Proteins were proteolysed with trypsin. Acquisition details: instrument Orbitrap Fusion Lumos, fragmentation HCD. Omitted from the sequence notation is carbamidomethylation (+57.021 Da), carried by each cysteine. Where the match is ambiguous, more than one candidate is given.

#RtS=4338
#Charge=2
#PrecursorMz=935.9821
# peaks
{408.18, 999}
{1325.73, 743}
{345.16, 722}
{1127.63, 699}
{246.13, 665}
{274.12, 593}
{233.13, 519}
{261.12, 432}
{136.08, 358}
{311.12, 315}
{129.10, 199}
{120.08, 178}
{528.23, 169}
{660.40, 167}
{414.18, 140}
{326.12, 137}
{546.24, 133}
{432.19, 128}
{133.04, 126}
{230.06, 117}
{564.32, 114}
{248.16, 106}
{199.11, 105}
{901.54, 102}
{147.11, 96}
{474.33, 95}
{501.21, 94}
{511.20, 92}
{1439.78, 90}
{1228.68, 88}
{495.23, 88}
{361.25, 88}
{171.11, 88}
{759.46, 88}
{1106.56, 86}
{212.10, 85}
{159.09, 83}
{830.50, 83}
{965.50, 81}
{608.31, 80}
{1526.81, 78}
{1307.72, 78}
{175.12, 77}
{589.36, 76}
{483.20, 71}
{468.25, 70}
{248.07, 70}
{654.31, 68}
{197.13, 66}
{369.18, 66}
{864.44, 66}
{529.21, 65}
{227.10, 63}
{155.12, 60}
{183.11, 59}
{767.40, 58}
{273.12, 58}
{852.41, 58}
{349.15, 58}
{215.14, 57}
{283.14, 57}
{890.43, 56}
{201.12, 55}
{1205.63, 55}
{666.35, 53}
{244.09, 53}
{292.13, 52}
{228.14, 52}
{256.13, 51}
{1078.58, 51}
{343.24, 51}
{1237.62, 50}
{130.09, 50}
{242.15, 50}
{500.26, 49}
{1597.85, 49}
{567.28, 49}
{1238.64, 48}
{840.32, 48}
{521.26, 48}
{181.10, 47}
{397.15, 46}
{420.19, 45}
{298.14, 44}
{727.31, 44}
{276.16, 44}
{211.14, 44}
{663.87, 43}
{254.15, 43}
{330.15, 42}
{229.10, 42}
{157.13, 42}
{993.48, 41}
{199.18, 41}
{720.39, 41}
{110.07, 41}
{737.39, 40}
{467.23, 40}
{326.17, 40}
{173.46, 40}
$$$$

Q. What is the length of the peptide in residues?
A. It has 18 residues.

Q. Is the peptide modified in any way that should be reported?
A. No.

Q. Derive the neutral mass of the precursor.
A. That works out to 1869.950 Da: (m/z − 1.00728) × 2.

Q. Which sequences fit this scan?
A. CLASNPTPEAAVADLLTK - 0.99

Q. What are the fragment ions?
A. 129.10 y1-H2O; 130.09 y1-NH3; 133.04 a1; 147.11 y1; 171.11 internal AV; 181.10 internal PT-H2O; 197.13 internal LT-H2O; 199.11 internal PT; 212.10 internal NP; 215.14 internal LT; 227.10 internal PE; 242.15 internal AAV; 246.13 a2; 248.16 y2; 273.12 internal ASN; 274.12 b2; 298.14 internal PEA; 343.24 y3-H2O; 345.16 b3; 361.25 y3; 369.18 internal PEAA; 414.18 b4-H2O; 432.19 b4; 468.25 internal PEAAV; 474.33 y4; 528.23 b5-H2O; 529.21 b5-NH3; 546.24 b5; 564.32 y11++; 567.28 internal PTPEAA; 589.36 y5; 660.40 y6; 720.39 y14++; 727.31 b7-NH3; 759.46 y7; 830.50 y8; 901.54 y9; 1127.63 y11; 1228.68 y12; 1307.72 y13-H2O; 1325.73 y13; 1439.78 y14; 1526.81 y15; 1597.85 y16